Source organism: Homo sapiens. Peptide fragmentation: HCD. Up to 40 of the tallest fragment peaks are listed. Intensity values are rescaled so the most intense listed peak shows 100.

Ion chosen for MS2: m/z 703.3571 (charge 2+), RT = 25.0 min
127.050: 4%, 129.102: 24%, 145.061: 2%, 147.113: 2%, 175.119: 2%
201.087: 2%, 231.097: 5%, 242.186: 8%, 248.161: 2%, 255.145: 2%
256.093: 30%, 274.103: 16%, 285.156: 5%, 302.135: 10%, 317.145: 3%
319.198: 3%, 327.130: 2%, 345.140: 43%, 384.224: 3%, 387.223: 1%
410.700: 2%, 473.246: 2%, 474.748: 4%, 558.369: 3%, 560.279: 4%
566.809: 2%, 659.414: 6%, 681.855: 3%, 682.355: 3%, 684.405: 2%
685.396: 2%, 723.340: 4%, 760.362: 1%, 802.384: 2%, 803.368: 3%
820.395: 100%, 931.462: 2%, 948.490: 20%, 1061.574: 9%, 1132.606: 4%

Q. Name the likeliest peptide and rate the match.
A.
  [Carbamyl]-TEALKPYSSGGPR (99%)

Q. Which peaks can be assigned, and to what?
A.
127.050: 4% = unknown, 129.102: 24% = unknown, 145.061: 2% = b1, 147.113: 2% = unknown, 175.119: 2% = y1
201.087: 2% = int EA, 231.097: 5% = unknown, 242.186: 8% = int LK, 248.161: 2% = unknown, 255.145: 2% = y2-NH3
256.093: 30% = b2-H2O, 274.103: 16% = b2, 285.156: 5% = unknown, 302.135: 10% = unknown, 317.145: 3% = a3
319.198: 3% = unknown, 327.130: 2% = b3-H2O, 345.140: 43% = b3, 384.224: 3% = unknown, 387.223: 1% = unknown
410.700: 2% = y8^2+, 473.246: 2% = y5, 474.748: 4% = y9^2+, 558.369: 3% = unknown, 560.279: 4% = y6
566.809: 2% = y11^2+, 659.414: 6% = unknown, 681.855: 3% = unknown, 682.355: 3% = unknown, 684.405: 2% = unknown
685.396: 2% = unknown, 723.340: 4% = y7, 760.362: 1% = unknown, 802.384: 2% = y8-H2O, 803.368: 3% = y8-NH3
820.395: 100% = y8, 931.462: 2% = y9-NH3, 948.490: 20% = y9, 1061.574: 9% = y10, 1132.606: 4% = y11

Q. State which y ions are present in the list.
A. y1, y5, y6, y7, y8, y9, y10 and y11.

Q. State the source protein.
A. Glucose-6-phosphate isomerase (GPI, P06744), residues 168 to 180.